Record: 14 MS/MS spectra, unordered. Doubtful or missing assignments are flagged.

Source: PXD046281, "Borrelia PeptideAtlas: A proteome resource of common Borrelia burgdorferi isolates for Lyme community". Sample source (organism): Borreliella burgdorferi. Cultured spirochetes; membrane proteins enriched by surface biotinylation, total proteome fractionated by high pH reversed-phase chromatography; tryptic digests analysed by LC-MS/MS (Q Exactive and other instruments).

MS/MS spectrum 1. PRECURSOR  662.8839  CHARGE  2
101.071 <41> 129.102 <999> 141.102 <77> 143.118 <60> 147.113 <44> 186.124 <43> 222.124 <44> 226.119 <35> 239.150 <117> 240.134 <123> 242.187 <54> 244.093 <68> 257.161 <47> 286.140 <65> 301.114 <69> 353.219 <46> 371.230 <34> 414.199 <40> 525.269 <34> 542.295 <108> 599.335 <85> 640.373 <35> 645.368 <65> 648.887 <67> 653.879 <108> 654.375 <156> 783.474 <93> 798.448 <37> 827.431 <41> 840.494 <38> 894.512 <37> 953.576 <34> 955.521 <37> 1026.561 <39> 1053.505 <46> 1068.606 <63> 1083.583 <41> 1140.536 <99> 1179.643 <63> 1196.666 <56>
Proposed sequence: not identified

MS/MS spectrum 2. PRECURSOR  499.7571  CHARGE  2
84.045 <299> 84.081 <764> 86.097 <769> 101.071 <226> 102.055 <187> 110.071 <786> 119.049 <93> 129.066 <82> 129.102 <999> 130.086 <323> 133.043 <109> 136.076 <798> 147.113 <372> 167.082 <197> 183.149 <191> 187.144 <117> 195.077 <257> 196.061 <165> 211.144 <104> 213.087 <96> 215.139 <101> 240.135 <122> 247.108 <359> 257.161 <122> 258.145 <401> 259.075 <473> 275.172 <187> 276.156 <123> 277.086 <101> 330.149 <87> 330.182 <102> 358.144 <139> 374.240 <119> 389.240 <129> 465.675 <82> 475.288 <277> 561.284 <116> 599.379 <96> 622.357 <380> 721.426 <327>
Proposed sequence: EM[Oxidation]VFTVQK via the M+1 peak, very strong, 99%
Fragment ions: y1 147.113; y2 275.172; y3 374.240; y4 475.288; y5 622.357; y6 721.426; b2 277.086; y1-H2O 129.102; y1-NH3 130.086; y2-H2O 257.161; y2-NH3 258.145; b2-CH4SO 213.087; b2-H2O 259.075; b3-H2O 358.144; a1 102.055; imm(E-H2O) 84.045; imm(K-NH3) 84.081; imm(Q) 101.071

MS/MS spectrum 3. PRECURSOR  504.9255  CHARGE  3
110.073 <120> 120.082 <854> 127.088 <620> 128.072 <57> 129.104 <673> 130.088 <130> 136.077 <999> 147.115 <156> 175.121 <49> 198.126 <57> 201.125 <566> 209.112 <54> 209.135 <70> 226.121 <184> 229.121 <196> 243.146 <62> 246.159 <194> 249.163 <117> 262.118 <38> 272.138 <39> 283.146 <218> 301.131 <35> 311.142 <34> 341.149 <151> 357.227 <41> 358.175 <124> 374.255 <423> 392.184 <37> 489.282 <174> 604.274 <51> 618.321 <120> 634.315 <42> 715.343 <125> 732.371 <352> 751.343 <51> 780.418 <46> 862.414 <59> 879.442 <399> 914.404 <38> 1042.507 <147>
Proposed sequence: unassigned

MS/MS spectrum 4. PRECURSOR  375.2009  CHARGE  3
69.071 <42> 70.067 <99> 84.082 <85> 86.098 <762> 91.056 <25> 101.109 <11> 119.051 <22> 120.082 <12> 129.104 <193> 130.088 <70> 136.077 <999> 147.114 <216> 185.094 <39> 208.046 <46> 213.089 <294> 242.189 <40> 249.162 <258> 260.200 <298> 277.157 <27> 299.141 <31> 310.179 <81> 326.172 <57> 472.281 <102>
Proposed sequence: no reliable match

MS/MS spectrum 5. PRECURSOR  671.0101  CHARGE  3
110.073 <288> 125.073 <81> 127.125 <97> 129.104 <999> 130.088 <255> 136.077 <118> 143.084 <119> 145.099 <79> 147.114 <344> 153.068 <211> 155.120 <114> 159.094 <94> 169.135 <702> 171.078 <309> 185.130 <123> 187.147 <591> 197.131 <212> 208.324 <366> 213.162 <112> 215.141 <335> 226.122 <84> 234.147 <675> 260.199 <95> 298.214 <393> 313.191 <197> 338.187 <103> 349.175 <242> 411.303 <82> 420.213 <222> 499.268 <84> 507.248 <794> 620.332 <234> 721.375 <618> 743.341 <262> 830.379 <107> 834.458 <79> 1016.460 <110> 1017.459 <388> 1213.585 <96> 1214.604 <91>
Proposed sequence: none found

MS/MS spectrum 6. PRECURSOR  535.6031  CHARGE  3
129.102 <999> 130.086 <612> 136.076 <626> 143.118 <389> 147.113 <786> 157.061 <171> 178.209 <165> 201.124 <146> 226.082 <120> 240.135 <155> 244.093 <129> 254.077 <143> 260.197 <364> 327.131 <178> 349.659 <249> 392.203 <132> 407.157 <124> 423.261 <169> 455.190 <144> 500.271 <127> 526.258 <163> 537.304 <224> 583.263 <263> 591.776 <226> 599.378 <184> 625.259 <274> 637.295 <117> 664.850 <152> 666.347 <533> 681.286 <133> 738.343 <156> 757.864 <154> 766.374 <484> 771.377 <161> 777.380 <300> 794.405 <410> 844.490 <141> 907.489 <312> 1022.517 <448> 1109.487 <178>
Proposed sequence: no peptide assigned

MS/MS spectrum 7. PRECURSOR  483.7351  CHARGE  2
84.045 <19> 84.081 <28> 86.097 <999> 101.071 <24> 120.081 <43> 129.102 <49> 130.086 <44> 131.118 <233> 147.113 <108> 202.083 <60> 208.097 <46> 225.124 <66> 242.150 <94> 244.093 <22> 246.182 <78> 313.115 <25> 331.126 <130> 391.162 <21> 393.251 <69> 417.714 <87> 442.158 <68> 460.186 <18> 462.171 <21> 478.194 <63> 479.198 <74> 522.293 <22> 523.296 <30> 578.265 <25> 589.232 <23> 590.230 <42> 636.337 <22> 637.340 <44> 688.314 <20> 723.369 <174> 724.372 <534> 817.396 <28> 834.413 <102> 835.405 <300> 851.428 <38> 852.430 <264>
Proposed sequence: DQSLNFKN[Deamidated], strong, 85%; else DQSLN[Deamidated]FKN, very weak, 5%
The doubt is over which residue is modified.
Fragment ions (best match): y5 636.337; y6 723.369; y7 851.428; b2 244.093; b3 331.126; b3-H2O 313.115; imm(Q-NH3) 84.045; imm(K-NH3) 84.081; imm(L/I) 86.097; imm(Q) 101.071; imm(F) 120.081

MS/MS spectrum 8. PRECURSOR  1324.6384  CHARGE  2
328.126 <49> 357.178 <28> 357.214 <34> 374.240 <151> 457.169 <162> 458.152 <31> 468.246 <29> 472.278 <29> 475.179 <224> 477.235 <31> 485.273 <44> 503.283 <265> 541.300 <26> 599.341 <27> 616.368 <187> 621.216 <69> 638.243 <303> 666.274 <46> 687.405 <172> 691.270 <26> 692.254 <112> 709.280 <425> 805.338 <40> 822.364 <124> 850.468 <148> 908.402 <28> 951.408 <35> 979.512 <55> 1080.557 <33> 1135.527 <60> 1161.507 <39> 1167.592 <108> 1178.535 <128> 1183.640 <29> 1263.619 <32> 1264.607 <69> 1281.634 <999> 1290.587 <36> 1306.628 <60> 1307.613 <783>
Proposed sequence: no confident match

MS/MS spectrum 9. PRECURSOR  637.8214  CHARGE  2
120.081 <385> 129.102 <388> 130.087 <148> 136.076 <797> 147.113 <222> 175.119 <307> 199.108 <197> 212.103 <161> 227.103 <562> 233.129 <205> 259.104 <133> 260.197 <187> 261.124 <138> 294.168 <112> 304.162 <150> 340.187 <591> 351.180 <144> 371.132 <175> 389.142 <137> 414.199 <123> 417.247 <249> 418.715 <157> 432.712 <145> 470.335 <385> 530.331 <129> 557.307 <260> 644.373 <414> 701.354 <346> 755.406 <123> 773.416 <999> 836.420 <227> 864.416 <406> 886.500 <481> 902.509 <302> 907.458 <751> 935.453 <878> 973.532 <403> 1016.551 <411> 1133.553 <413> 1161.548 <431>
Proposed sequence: [Acetyl]-SGN[Deamidated]SLENILER, weak, 50%; else [Acetyl]-SGNSLENILER via the M+1 peak, weak, 40%
The extra dalton could be deamidation or an isotope peak.
Fragment ions (best match): y1 175.119; y2 304.162; y3 417.247; y4 530.331; y5 644.373; y6 773.416; y7 886.500; y8 973.532; y6-H2O 755.406

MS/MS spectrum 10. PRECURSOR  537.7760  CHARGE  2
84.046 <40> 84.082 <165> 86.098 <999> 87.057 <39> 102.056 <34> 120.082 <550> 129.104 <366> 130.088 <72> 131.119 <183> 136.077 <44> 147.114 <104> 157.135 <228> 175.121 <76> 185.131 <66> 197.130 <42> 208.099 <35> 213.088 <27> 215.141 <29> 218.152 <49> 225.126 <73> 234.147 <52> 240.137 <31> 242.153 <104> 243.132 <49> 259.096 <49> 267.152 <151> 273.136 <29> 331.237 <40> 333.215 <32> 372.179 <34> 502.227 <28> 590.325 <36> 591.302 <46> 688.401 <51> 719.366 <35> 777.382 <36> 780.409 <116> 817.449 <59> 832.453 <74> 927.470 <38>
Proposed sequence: unknown

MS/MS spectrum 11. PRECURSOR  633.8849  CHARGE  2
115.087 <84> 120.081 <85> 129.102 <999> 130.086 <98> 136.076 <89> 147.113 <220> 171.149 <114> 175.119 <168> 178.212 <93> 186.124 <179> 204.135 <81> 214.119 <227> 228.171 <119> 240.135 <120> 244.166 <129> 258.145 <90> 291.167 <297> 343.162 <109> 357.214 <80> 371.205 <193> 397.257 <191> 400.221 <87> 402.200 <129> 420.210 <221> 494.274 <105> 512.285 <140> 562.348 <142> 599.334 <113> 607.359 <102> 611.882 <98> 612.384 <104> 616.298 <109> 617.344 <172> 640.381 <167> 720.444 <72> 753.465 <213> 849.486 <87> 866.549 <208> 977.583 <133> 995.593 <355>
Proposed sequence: [Acetyl]-VKEILKDHIK via the M+2 peak, strong, 90%
Fragment ions: y1 147.113; y3 397.257; y4 512.285; y5 640.381; y7 866.549; y8 995.593; y9^2+ 562.348; y1-H2O 129.102; y1-NH3 130.086; y4-H2O 494.274; y8-H2O 977.583; internal LKD 357.214

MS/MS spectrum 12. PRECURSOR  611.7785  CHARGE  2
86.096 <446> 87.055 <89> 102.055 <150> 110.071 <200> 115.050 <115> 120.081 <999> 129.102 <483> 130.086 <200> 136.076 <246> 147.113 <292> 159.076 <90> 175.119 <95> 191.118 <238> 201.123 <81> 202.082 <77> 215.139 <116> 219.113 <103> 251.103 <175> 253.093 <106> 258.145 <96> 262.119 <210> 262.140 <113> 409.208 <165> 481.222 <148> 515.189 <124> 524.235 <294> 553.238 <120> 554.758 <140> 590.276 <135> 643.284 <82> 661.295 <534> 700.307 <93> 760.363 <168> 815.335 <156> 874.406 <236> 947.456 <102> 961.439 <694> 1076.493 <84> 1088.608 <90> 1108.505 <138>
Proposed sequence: [Acetyl]-AFSNVHDFDK via the M+1 peak, strong, 90%
Fragment ions: y1 147.113; y2 262.140; y3 409.208; y4 524.235; y5 661.295; y6 760.363; y7 874.406; y8 961.439; y8^2+ 481.222; y9 1108.505; y9^2+ 554.758; y1-H2O 129.102; y1-NH3 130.086; y5-H2O 643.284; internal SN 202.082; internal HD 253.093; internal HDFD 515.189; imm(N) 87.055; imm(H) 110.071; imm(F) 120.081

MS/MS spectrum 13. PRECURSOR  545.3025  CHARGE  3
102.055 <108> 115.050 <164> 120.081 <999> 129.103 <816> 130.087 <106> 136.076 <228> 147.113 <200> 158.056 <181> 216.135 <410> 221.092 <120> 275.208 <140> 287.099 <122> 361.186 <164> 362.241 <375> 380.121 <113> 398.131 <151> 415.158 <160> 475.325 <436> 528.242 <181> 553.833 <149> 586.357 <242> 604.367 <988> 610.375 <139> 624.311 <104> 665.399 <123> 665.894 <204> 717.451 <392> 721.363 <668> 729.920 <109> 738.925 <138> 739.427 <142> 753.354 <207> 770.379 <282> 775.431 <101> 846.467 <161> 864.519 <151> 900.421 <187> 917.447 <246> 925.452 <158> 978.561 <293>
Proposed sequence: [Acetyl]-N[Deamidated]EQIKNFLEISKK, strong, 85%
Fragment ions: y1 147.113; y2 275.208; y3 362.241; y4 475.325; y5 604.367; y6 717.451; y7 864.519; y8 978.561; y9^2+ 553.833; y10^2+ 610.375; y12^2+ 738.925; y1-H2O 129.103; y1-NH3 130.087; y5-H2O 586.357; y11-H2O^2+ 665.399; y11-NH3^2+ 665.894; y12-H2O^2+ 729.920; internal SK 216.135; imm(E) 102.055; imm(F) 120.081; y12^2+ 13C 739.427

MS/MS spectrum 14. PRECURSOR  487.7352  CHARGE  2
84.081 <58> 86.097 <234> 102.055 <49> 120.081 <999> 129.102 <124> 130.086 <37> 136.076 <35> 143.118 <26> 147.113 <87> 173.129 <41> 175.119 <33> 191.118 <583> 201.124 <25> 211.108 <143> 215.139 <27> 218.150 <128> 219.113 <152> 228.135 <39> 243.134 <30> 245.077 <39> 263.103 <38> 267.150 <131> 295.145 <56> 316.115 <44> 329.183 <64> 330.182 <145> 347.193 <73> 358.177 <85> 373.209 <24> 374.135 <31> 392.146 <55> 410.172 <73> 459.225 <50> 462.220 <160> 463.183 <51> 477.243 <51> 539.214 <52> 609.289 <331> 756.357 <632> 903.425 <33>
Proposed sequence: AFFFN[Deamidated]EAK, very strong, 99%
Fragment ions: y1 147.113; y2 218.150; y3 347.193; y4 462.220; y5 609.289; y6 756.357; y7 903.425; b2 219.113; y1-H2O 129.102; y1-NH3 130.086; y2-NH3 201.124; y3-H2O 329.183; a2 191.118; internal N[Deamidated]E 245.077; internal FN[Deamidated] 263.103; internal FF-CO 267.150; internal FF 295.145; internal N[Deamidated]EA 316.115; internal FN[Deamidated]E-H2O 374.135; internal FN[Deamidated]E 392.146; internal FFN[Deamidated] 410.172; internal FN[Deamidated]EA 463.183; internal FFN[Deamidated]E 539.214; imm(K-NH3) 84.081; imm(E) 102.055; imm(F) 120.081